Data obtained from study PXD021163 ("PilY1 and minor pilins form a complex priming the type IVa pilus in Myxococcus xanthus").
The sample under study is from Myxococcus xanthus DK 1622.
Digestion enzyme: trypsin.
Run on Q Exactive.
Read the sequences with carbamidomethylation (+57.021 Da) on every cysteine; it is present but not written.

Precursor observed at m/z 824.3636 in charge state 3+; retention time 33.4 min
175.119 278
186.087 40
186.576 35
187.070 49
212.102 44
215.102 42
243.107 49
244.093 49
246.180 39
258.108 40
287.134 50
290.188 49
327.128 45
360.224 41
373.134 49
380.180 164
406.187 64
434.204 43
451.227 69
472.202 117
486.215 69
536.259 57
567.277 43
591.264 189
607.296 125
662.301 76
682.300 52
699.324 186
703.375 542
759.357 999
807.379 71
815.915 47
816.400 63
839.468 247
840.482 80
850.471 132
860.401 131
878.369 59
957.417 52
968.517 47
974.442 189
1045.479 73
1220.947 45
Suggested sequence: VDAGELNPNDSADGAANTPAGQACR 90%
Molecular formula: C97H155N33O41S; Calculated monoisotopic mass: 2470.0779 Da; Source protein: Lipoprotein (MXAN_0962, Q1DDQ0); Location: 420-444; Species: Myxococcus xanthus; Neutral mass: 2470.069 Da; Residues whose order the peaks leave open: V1-D2, A3-E5, L6-N7, P8-A15, G21-Q22, A23-C24
Annotated peaks: 175.119 = y1, 406.187 = y3, 591.264 = y5, 662.301 = y6, 759.357 = y7, 380.180 = y7²⁺, 860.401 = y8, 974.442 = y9, 1045.479 = y10, 215.102 = b2, 472.202 = b5, 699.324 = b7, 957.417 = y9-NH3, 878.369 = y18-NH3²⁺, 567.277 = b6-H2O, 682.300 = b7-NH3, 186.087 = int. AN, 187.070 = int. DA, 212.102 = int. NP, 244.093 = int. DAG, 258.108 = int. AGE, 287.134 = int. ANT, 327.128 = int. PND, 373.134 = int. DAGE